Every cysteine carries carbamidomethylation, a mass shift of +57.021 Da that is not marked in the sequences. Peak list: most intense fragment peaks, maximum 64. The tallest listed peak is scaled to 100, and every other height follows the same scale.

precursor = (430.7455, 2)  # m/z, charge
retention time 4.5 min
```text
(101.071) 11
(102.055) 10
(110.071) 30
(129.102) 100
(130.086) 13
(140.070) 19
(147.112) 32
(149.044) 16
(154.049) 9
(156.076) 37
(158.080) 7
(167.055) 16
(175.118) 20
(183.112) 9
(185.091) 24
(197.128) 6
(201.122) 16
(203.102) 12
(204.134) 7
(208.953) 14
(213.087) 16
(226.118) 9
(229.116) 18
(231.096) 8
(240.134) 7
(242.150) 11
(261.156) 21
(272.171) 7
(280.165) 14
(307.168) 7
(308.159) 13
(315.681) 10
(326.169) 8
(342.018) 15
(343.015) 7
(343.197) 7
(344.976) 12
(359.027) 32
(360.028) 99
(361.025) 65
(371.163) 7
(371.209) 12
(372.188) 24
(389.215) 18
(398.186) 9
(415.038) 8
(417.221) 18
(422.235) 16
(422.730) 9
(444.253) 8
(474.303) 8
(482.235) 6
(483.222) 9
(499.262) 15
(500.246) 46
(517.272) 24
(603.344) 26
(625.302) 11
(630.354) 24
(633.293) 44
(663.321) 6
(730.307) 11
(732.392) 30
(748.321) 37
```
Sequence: KEETVVR, 45%; KEEVVTR, 30%
Different peptides fit this precursor.
Measured neutral mass: 859.476 Da
Assigned peaks (top candidate): 102.055 [E immonium]; 175.118 [y1]; 240.134 [b2-18]; 422.235 [prec-17^2]; 474.303 [y4]; 603.344 [y5]; 732.392 [y6]

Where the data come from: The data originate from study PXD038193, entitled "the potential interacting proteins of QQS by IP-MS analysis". The sample comes from Arabidopsis thaliana. Sample conditions: material: anthers; time: flower stage 12-15; genotype: QQS overexpression (35S:QQS-GFP); extract: anti-GFP immunoprecipitation. The digesting enzyme was trypsin. The spectra come from LTQ, and fragmentation was by HCD.